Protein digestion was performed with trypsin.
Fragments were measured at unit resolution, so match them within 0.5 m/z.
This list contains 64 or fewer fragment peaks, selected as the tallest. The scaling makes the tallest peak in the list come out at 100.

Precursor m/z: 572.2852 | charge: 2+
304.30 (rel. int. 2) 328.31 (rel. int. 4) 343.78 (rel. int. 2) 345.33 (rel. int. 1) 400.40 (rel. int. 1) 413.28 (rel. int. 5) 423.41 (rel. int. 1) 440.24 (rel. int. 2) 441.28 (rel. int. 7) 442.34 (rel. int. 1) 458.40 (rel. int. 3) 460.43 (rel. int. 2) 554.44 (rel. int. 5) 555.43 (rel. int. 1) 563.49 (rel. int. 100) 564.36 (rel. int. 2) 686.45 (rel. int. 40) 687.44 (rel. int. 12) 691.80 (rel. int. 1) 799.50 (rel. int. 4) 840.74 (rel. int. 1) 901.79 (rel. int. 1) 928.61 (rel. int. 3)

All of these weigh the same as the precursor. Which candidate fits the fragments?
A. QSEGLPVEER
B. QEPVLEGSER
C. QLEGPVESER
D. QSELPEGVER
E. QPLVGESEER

Best fit: D

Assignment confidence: confident, 99%
Fragment ions:
304.30  y2+
460.43  y4+
686.45  y6+
343.78  y6++
799.50  y7+
928.61  y8+
345.33  b3+
458.40  b4+
328.31  b3-NH3+
441.28  b4-NH3+
563.49  parent-H2O++
687.44  y6+ isotope